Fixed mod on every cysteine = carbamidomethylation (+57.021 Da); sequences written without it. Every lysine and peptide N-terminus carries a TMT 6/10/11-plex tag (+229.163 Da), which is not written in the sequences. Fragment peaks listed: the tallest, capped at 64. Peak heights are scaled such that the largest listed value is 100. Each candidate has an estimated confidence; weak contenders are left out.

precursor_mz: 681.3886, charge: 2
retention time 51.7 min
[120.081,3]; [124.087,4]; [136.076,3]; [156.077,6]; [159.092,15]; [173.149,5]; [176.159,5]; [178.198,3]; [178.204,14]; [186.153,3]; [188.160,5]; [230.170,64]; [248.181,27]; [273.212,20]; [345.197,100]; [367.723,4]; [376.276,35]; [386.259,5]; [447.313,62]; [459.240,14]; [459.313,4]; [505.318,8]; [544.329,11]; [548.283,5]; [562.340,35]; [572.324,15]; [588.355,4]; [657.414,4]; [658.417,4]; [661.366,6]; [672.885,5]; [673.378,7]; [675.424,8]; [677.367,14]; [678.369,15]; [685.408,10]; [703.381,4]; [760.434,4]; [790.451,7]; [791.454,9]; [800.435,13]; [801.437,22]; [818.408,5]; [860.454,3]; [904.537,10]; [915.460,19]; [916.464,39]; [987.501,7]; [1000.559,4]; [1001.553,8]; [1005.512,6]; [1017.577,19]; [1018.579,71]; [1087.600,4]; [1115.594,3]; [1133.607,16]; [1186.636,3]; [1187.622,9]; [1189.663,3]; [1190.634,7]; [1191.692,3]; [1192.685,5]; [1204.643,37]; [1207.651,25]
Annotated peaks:
y1 376.28
y2 447.31
y3 562.34
y4 677.37
y5 790.45
y7 1017.58
b1 345.20
b2 459.24
b3 572.32
b4 685.41
b5 800.44
b6 915.46
y7-NH3 1000.56
a3 544.33
a4 657.41
tag ion 230.17
Proposed peptide: N[Deamidated]NLIDDAK - 99%
Modified residues: deamidation on N1; Molecular formula: C53[13C]8H102N12[15N]2O20; Error: +1.7 ppm; Cleavages seen: 7 of 7; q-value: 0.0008; From protein: Peroxisomal coenzyme A diphosphatase NUDT7 (Nudt7, Q99P30); Position in protein: 13-20; Measured neutral mass: 1360.763 Da; Order not shown by the fragments: none

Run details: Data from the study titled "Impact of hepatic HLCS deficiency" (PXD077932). Sample origin: Mus musculus. Sample conditions: run type: fraction series; material: liver; genotype: Hlcs floxed; time: 24 h fasted; tmt mix: eGFP-injected control and iCre-injected Hlcs liver knockout; fraction: 19. Peptides were generated by digestion with trypsin. Acquisition details: instrument Orbitrap Fusion Lumos, fragmentation HCD.